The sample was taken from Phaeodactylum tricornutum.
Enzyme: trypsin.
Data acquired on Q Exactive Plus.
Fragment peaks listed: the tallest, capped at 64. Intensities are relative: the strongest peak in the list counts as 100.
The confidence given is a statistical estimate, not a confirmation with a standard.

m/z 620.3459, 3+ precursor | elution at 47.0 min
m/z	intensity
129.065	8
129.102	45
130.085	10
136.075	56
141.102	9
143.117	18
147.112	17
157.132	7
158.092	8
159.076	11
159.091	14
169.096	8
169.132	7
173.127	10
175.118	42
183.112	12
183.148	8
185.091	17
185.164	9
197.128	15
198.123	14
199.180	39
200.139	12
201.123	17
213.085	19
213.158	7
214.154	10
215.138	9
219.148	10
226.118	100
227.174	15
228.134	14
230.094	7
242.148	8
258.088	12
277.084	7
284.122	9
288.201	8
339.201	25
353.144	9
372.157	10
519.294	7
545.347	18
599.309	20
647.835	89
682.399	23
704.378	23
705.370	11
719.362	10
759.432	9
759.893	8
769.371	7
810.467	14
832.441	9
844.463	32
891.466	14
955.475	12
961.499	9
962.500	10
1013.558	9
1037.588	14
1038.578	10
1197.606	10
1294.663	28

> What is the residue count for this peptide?
A total of 17 residues.

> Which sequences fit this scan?
LLPQLPC(cam)GGIQHGTVLR (90%)

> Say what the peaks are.
647.835 y12++, 175.118 y1, 199.180 a2, 1294.663 y12, 339.201 internal LPQ, 682.399 y6, 704.378 y13++, 599.309 y11++, 227.174 b2, 1037.588 y10, 228.134 internal GGI, 1197.606 y11, 158.092 y1-NH3, 759.893 y14-NH3++, 288.201 y2, 519.294 y10++

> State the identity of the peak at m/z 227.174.
m/z: 227.174 | Ion: b2 | Description: the first 2 residues (LL), charge 1+

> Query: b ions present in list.
b2.